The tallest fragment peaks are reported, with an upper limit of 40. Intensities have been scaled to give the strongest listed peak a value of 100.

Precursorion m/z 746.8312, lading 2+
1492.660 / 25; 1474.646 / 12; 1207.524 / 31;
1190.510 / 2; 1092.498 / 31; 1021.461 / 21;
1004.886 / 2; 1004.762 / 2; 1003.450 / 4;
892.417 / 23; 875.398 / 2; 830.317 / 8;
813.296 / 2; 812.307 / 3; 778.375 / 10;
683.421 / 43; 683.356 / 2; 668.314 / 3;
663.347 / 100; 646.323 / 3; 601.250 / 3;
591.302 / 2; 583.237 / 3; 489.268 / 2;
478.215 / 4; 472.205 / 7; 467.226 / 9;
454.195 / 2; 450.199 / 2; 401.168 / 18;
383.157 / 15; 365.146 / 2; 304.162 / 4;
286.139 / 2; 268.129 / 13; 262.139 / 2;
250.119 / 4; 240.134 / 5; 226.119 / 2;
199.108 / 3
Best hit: [Formyl]-EKDAENDPVYER
Match confidence: high
Other candidates: none in contention
Chemical formula: C62H93N17O26
Theoretical neutral mass: 1491.6478 Da
Precursor mass error: +0.1 ppm
Matched intensity: 80%
Bonds covered: 9 of 11
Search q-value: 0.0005
From protein: Nucleoporin NIC96 (NIC96, P34077)
Protein positions: 445-456
Taxon: Saccharomyces cerevisiae
Stretches of unproven order: P8-V9, E11-R12
Peak labels:
304.162	y2
467.226	y3
663.347	y5
778.375	y6
892.417	y7
1021.461	y8
1092.498	y9
1207.524	y10
668.314	y11++
286.139	b2
401.168	b3
472.205	b4
601.250	b5
830.317	b7
450.199	y3-NH3
646.323	y5-NH3
875.398	y7-NH3
1003.450	y8-H2O
268.129	b2-H2O
383.157	b3-H2O
454.195	b4-H2O
583.237	b5-H2O
812.307	b7-H2O
813.296	b7-NH3
1492.660	p

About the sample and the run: Species: Saccharomyces cerevisiae. The study asks whether structural motifs in yeast nucleoporins drive co-translational assembly of nuclear pore subcomplexes. Quantitative mass spectrometry of StrepII-tagged Nsp1 pull-downs compared complex composition between Nup57 wild-type and Nup57 mutant strains (alpha-beta domain deletion and CCS1 chimeras with Nup82). Sample details: material: affinity pull-down eluate. Digestion was done with trypsin. Acquisition instrument: Orbitrap Fusion Lumos. Fragment peaks have been charge-reduced to 1+ wherever their charge could be determined.